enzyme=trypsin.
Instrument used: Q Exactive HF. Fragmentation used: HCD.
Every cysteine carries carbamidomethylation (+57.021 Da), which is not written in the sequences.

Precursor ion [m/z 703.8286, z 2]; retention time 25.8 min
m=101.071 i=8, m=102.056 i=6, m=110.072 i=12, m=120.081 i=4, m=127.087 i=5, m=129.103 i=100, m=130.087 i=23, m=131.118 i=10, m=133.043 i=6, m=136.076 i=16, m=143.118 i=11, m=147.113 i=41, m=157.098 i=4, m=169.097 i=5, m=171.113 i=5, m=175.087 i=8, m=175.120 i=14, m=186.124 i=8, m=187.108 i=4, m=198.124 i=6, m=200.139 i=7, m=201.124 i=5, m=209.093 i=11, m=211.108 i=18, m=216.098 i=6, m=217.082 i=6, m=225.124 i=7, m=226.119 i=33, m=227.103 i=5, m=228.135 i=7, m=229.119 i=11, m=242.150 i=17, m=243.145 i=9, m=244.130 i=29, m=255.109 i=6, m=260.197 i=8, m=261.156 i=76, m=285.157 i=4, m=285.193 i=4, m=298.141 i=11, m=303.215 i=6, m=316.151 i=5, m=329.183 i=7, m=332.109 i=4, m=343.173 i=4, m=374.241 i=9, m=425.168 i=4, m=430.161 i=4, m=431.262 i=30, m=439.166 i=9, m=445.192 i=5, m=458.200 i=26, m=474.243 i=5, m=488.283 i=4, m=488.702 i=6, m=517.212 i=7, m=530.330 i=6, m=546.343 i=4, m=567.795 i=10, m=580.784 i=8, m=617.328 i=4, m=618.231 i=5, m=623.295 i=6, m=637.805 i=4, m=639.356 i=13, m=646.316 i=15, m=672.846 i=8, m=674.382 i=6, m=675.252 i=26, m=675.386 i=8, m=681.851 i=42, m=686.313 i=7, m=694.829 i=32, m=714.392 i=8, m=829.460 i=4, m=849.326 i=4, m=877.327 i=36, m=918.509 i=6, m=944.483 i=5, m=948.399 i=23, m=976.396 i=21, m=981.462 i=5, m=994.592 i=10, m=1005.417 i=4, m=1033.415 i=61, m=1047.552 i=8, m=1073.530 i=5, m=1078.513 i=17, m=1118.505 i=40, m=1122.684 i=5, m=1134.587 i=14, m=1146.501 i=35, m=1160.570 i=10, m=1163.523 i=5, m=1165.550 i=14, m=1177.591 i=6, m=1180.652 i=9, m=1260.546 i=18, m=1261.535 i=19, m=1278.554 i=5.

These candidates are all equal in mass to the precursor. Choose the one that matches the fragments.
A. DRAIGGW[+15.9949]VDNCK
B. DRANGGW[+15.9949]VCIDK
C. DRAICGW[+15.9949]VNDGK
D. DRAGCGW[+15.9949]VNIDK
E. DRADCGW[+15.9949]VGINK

Pick E, DRADCGW[+15.9949]VGINK. Matched b and y ions stand at 4 for A, 4 for B, 4 for C, 4 for D and 18 for E.

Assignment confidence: good
Annotation: 129.103 y1-H2O, 261.156 y2, 1033.415 b9, 147.113 y1, 1118.505 y10-NH3, 877.327 b7, 1146.501 b10, 694.829 precursor-H2O(2+), 431.262 y4, 244.130 y2-NH3, 458.200 b4, 675.252 b6, 130.087 y1-NH3, 948.399 a8, 976.396 b8, 1260.546 b11, 646.316 y11(2+), 143.118 int(GI-CO), 439.166 b7(2+), 243.145 y2-H2O, 374.241 y3, 517.212 b9(2+), 200.139 int(IN-CO), 228.135 int(IN), 133.043 Imm-C(cam), 255.109 b2-NH3, 530.330 y5, 488.702 b8(2+), 171.113 int(GI), 618.231 b5, 157.098 int(VG), 343.173 b3, 637.805 y11-NH3(2+), 285.157 int(GIN), 1005.417 a9, 430.161 b7-H2O(2+)